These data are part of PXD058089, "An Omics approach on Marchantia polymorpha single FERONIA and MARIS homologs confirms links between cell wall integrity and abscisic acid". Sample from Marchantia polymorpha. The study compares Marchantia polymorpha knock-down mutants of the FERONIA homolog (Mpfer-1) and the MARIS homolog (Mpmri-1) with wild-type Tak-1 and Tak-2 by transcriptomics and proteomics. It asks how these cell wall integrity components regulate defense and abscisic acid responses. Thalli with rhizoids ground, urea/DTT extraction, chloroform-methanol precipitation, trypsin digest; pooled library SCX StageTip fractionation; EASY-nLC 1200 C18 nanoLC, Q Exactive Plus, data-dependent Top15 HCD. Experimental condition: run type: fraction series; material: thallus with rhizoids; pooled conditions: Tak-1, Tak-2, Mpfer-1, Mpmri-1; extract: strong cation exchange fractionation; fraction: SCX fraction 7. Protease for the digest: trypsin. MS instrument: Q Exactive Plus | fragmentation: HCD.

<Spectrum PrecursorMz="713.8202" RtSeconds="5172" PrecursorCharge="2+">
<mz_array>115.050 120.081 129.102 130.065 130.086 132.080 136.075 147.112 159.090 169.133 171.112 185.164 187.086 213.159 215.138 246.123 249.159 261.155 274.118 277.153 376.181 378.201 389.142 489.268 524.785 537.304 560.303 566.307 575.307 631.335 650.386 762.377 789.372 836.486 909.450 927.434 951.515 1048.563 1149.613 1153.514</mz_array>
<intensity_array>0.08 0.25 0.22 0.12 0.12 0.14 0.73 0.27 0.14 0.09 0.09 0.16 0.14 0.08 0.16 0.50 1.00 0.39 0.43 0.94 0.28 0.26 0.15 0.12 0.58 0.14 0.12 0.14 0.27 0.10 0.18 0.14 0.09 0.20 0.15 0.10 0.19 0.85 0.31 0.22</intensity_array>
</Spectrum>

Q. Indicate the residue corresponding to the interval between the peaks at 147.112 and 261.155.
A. With a residue mass of 114.043, asparagine (N) matches the gap of 114.043.

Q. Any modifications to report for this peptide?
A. Yes, modified as follows: deamidation on N10.

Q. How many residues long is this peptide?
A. Residues: 12.

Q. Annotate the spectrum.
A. 147.112 is y1 +K; 261.155 is y2 +N; 376.181 is y3 +N(deam); 489.268 is y4 +L; 560.303 is y5 +A; 631.335 is y6 +A; 762.377 is y7 +M; 909.450 is y8 +F; 1153.514 is y10 +DE; 274.118 is b2 +SW; 389.142 is b3 +D; 129.102 is y1-H2O; 130.086 is y1-NH3; 246.123 is a2; 120.081 is imm(F); 159.090 is imm(W)

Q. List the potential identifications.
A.
1) SWDEFMAALN(deam)NK	95%

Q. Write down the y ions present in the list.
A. y1, y2, y3, y4, y5, y6, y7, y8 and y10.

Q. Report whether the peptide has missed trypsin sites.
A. Zero missed sites.

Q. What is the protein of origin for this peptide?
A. proline--tRNA ligase (AXG93_4448s1320, A0A176VDQ2), residues 465 to 476.

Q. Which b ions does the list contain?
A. b2 and b3.